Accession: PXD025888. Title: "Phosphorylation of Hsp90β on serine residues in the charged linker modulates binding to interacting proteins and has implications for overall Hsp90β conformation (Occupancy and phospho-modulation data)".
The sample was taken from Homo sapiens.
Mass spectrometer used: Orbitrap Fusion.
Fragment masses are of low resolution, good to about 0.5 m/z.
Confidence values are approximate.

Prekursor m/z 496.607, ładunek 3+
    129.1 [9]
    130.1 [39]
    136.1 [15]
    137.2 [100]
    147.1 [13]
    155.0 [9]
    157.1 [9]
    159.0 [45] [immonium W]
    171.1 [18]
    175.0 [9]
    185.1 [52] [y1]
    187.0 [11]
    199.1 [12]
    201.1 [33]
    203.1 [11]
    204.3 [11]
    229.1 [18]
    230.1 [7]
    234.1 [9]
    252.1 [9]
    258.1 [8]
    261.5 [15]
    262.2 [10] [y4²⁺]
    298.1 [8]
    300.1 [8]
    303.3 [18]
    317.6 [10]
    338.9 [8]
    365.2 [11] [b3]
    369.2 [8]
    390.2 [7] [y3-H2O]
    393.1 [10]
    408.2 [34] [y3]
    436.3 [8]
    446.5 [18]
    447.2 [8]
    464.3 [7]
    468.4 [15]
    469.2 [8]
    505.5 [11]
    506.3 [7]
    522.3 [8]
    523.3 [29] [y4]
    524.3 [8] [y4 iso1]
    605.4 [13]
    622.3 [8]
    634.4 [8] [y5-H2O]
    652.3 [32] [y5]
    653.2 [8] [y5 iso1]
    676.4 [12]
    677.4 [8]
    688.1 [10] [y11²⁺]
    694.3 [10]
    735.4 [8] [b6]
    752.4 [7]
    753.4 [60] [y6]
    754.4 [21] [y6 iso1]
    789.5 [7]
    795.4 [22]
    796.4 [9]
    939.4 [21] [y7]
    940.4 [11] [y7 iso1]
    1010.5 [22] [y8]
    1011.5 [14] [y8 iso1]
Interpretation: IK(+8)DIAWTEDSK(+8)R(+10)
How sure: highly likely
Molecular formula: C46[13C]18H104N10[15N]8O21
Matched intensity: 40%
Backbone bonds with an ion: 9 of 11
Species: Homo sapiens
Observed mass: 1486.799 Da
Order not shown by the fragments: K2-D3, S10-K11